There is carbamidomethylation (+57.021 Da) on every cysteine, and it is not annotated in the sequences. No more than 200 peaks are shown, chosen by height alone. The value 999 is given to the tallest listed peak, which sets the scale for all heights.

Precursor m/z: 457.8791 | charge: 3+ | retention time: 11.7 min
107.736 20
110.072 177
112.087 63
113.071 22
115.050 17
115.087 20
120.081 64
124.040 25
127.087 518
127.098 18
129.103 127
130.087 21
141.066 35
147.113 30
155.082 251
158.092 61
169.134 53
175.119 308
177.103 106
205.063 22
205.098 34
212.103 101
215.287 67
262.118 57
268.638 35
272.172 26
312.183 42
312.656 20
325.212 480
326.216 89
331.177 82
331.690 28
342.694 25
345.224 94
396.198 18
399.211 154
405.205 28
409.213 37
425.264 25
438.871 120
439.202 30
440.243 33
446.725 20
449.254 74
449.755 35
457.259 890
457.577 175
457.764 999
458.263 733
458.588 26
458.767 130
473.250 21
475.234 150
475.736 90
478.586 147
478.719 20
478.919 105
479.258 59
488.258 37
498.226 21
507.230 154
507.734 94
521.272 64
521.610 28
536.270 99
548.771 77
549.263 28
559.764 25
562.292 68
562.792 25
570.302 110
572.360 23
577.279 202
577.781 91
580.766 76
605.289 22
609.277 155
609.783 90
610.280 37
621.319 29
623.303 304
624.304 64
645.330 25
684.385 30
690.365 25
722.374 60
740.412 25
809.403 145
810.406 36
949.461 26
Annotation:
175.119,y1
399.211,y3
536.270,y4
268.638,y4 2+
623.303,y5
722.374,y6
809.403,y7
405.205,y7 2+
478.719,y8 2+
507.230,y9 2+
580.766,y10 2+
609.277,y11 2+
438.871,y12 3+
155.082,b2
212.103,b3
158.092,y1-NH3
605.289,y5-H2O
396.198,y7-H2O 2+
446.725,y8-CH4SO 2+
949.461,y9-CH4SO
475.234,y9-CH4SO 2+
498.226,y9-H2O 2+
548.771,y10-CH4SO 2+
577.279,y11-CH4SO 2+
127.087,a2
177.103,int GF-CO
205.063,int GM[Oxidation]
205.098,int GF
262.118,int GFG
110.072,H immonium
112.087,R-NH3 immonium
120.081,F immonium
439.202,y12 3+ iso1
475.736,y9-CH4SO 2+ iso1
507.734,y9 2+ iso1
577.781,y11-CH4SO 2+ iso1
609.783,y11 2+ iso1
610.280,y11 2+ iso2
624.304,y5 iso1
810.406,y7 iso1
Leading candidate: GPGFGM[Oxidation]SVSHSHR
Posterior probability: 99%
Other contenders: none in contention
Formula: C57H86N20O18S
Protein: Large ribosomal subunit protein bL28 (rpmB, Q0RDM4)
Organism: Frankia alni
Stretches of unproven order: S11-H12

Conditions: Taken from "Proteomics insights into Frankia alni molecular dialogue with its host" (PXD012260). Sampled organism(s): Frankia alni ACN14a. Sample details: strain: ACN14a. For digestion, trypsin was used. Note that the instrument was Q Exactive.